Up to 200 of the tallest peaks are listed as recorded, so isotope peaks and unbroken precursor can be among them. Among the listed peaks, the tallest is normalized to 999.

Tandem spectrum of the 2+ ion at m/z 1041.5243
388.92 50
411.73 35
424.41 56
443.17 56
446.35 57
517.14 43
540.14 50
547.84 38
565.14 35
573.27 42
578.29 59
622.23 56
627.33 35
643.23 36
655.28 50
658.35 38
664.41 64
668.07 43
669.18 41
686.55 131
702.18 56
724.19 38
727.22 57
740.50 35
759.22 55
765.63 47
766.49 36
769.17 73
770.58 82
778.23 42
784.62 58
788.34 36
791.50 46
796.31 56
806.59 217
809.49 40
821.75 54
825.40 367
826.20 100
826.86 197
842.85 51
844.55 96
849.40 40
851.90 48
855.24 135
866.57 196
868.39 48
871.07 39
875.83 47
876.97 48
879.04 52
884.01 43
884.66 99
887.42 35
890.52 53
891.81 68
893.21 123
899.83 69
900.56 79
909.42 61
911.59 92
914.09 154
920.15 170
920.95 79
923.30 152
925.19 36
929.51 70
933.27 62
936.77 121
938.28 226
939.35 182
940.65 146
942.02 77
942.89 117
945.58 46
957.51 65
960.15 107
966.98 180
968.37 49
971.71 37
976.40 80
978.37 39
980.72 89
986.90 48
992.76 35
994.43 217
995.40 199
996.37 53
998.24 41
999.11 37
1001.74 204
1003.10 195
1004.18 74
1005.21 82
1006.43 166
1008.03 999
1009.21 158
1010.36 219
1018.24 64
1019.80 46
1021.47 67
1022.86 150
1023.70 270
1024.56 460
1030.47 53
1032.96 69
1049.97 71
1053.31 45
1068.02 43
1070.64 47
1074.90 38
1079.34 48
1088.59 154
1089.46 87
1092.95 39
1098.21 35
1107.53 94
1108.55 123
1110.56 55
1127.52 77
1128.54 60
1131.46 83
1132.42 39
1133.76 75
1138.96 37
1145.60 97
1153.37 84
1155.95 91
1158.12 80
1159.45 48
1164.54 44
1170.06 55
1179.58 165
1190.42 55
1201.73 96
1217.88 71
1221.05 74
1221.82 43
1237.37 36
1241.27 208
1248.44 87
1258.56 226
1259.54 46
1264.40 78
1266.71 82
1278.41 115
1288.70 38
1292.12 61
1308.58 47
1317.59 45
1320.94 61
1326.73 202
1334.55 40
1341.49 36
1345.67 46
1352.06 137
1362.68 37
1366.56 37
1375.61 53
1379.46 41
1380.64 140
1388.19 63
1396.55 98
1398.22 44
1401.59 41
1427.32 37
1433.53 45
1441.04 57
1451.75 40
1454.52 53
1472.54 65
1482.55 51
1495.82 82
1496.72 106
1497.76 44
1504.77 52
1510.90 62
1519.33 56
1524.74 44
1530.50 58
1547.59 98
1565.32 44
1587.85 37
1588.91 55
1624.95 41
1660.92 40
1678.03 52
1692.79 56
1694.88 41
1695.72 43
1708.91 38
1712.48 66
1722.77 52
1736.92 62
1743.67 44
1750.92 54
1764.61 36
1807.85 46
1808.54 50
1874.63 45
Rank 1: DQPFVTSSIIGATTM(ox)EQLK (prob. 90%)
Monoisotopic mass: 2081.0351 Da; Share of listed intensity explained: 9%; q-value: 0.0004; From protein: NADP-dependent oxidoreductase domain-containing protein (KP509_02G041100, A0A8T2V911); Order not shown by the fragments: D1-Q2, P3-V5, T6-I9, M15-E16, Q17-K19
Marked peaks:
664.41: y5
866.57: y7
994.43: y9
1107.53: y10
1495.82: y14
920.15: y17^2
1088.59: b10
1145.60: b11
1317.59: b13
1694.88: b16
976.40: y9-18
844.55: b8-18
957.51: b9-18
1070.64: b10-18
1089.46: b10 iso1
1695.72: b16 iso1

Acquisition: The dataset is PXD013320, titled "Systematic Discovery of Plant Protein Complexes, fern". The sample was obtained from Ceratopteris richardii. Sample details: run type: fraction series; material: frond extract; extract: native extract, size exclusion chromatography. Enzyme: trypsin. Spectra were acquired on Orbitrap Fusion. Fragment tolerance: 0.5 m/z.